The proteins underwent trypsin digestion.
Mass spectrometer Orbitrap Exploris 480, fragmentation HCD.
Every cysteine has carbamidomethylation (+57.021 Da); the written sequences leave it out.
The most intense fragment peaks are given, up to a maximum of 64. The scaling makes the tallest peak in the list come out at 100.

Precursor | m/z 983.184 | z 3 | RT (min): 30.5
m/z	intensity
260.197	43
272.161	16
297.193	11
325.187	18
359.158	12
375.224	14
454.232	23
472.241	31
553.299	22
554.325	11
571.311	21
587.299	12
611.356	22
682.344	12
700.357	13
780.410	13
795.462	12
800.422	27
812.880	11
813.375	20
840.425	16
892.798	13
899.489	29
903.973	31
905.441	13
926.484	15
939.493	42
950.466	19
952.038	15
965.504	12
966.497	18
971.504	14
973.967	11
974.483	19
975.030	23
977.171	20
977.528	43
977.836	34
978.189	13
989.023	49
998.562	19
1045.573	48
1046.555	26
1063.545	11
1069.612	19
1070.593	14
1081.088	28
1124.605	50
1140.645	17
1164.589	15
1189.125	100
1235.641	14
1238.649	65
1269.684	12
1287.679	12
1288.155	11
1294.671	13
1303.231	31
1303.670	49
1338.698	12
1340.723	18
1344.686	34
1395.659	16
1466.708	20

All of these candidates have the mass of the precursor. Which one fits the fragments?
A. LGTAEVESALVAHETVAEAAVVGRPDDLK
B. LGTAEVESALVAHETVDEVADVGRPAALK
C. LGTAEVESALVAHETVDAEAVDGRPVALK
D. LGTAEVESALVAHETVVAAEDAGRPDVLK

Option: A; peptide: LGTAEVESALVAHETVAEAAVVGRPDDLK. Matched b and y ions stand at 26 for A, 18 for B, 18 for C and 18 for D.

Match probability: 0.99
Assigned peaks: 260.197 y2+, 272.161 b3+, 325.187 b4-H2O+, 359.158 GTAE internal, 375.224 y3+, 454.232 b5-H2O+, 472.241 b5+, 553.299 b6-H2O+, 571.311 b6+, 587.299 y5+, 682.344 b7-H2O+, 700.357 b7+, 800.422 y7+, 840.425 b9-H2O+, 892.798 y26+++, 899.489 y8+, 903.973 y17++, 926.484 y27+++, 939.493 y18++, 966.497 b20-H2O++, 971.504 b10+, 977.171 prec-H2O+++, 989.023 y19++, 998.562 y9+, 1045.573 y20++, 1069.612 y10+, 1070.593 b11+, 1081.088 y21++, 1124.605 y22++, 1140.645 y11+, 1189.125 y23++, 1238.649 y24++, 1269.684 y12+, 1294.671 y25-NH3++, 1338.698 y26++, 1340.723 y13+, 1344.686 b27++